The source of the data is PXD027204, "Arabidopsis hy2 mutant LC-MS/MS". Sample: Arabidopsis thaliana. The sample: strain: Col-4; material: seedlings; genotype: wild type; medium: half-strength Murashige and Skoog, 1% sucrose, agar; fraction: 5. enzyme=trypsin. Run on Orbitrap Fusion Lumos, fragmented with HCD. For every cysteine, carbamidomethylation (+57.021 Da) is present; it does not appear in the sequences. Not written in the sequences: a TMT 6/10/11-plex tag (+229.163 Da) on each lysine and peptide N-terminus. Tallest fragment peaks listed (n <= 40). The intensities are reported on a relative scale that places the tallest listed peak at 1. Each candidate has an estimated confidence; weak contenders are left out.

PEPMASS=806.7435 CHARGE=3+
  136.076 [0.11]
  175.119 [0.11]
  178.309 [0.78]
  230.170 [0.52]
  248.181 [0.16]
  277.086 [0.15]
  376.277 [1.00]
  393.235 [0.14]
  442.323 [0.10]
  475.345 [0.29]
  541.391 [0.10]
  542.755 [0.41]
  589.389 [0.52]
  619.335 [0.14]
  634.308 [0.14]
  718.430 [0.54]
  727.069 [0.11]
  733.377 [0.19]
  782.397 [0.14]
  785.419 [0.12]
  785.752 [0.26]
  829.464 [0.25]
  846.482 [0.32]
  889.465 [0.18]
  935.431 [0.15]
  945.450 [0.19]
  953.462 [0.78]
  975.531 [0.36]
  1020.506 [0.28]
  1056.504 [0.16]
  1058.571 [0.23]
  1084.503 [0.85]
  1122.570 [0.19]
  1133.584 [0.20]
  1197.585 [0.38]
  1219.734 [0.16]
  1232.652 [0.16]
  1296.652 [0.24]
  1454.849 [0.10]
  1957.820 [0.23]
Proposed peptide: LM[Oxidation]EYGNMLVM[Oxidation]EQENVK (0.99)
Theoretical neutral mass: 2417.2046 Da | Intensity explained: 70% | Bonds covered: 12 of 15 | Neutral mass: 2417.209 Da
Labelled peaks: 376.277 (y1) | 475.345 (y2) | 589.389 (y3) | 718.430 (y4) | 846.482 (y5) | 975.531 (y6) | 1122.570 (y7) | 619.335 (b3) | 782.397 (b4) | 953.462 (b6) | 1084.503 (b7) | 1197.585 (b8) | 1296.652 (b9) | 829.464 (y5-NH3) | 1058.571 (y7-CH4SO) | 889.465 (b6-CH4SO) | 1020.506 (b7-CH4SO) | 1133.584 (b8-CH4SO) | 1232.652 (b9-CH4SO) | 1056.504 (a7) | 277.086 (internal M[Oxidation]E) | 136.076 (immonium Y) | 230.170 (tag ion)